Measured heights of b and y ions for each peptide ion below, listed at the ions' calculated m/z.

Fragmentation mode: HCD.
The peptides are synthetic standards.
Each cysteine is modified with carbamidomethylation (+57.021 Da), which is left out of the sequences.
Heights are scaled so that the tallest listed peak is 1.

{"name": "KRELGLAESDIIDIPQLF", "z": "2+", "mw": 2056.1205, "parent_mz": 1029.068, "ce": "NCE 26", "peaks": [[166.086,0.02,"y1"],[504.282,1.00,"y4"],[617.366,0.21,"y5"],[720.888,0.11,"b13^2+"],[732.393,0.03,"y6"],[777.430,0.14,"b14^2+"],[825.957,0.05,"b15^2+"],[845.477,0.02,"y7"],[889.986,0.40,"b16^2+"],[897.515,0.04,"b8"],[946.528,0.62,"b17^2+"],[1099.574,0.05,"b10"],[1212.658,0.03,"b11"],[1325.742,0.05,"b12"],[1440.769,0.11,"b13"],[1553.853,0.11,"b14"]]}

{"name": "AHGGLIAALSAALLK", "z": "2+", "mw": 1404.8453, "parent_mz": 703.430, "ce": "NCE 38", "peaks": [[147.113,0.20,"y1"],[209.103,1.00,"b2"],[260.197,0.22,"y2"],[266.125,0.19,"b3"],[310.679,0.02,"b7^2+"],[323.146,0.17,"b4"],[346.198,0.07,"b8^2+"],[373.281,0.10,"y3"],[402.740,0.07,"b9^2+"],[436.230,0.23,"b5"],[444.318,0.11,"y4"],[446.256,0.07,"b10^2+"],[481.775,0.02,"b11^2+"],[515.355,0.06,"y5"],[517.293,0.01,"b12^2+"],[549.314,0.12,"b6"],[602.387,0.08,"y6"],[620.352,0.12,"b7"],[667.911,0.05,"y14^2+"],[691.389,0.16,"b8"],[715.471,0.04,"y7"],[786.508,0.05,"y8"],[804.473,0.06,"b9"],[857.545,0.08,"y9"],[891.505,0.03,"b10"],[962.542,0.05,"b11"],[970.630,0.05,"y10"],[1033.579,0.07,"b12"],[1083.714,0.01,"y11"],[1140.735,0.02,"y12"],[1146.663,0.01,"b13"],[1197.757,0.10,"y13"]]}

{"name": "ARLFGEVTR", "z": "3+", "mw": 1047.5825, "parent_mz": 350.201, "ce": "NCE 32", "peaks": [[175.119,0.73,"y1"],[188.121,0.04,"y3^2+"],[228.146,0.58,"b2"],[276.167,0.92,"y2"],[341.230,0.38,"b3"],[375.235,1.00,"y3"],[488.298,0.17,"b4"],[504.278,0.51,"y4"],[545.319,0.64,"b5"],[561.299,0.38,"y5"],[674.362,0.38,"b6"]]}

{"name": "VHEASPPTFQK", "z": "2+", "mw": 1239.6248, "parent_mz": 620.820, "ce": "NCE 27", "peaks": [[147.113,0.06,"y1"],[237.135,0.90,"b2"],[275.171,0.04,"y2"],[366.177,0.40,"b3"],[422.240,0.06,"y3"],[437.214,0.13,"b4"],[483.738,0.01,"b9^2+"],[523.287,0.01,"y4"],[524.246,0.21,"b5"],[571.285,0.89,"y10^2+"],[717.393,0.53,"y6"],[804.425,0.25,"y7"],[819.400,0.04,"b8"],[875.462,0.43,"y8"],[966.468,0.04,"b9"],[1004.505,1.00,"y9"],[1094.526,0.05,"b10"]]}

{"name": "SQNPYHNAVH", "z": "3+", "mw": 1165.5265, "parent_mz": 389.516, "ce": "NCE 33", "peaks": [[156.077,1.00,"y1"],[216.098,0.16,"b2"],[255.145,0.07,"y2"],[289.146,0.11,"y5^2+"],[326.182,0.06,"y3"],[370.677,0.06,"y6^2+"],[419.204,0.16,"y7^2+"],[440.225,0.14,"y4"],[577.284,0.18,"y5"],[740.347,0.04,"y6"]]}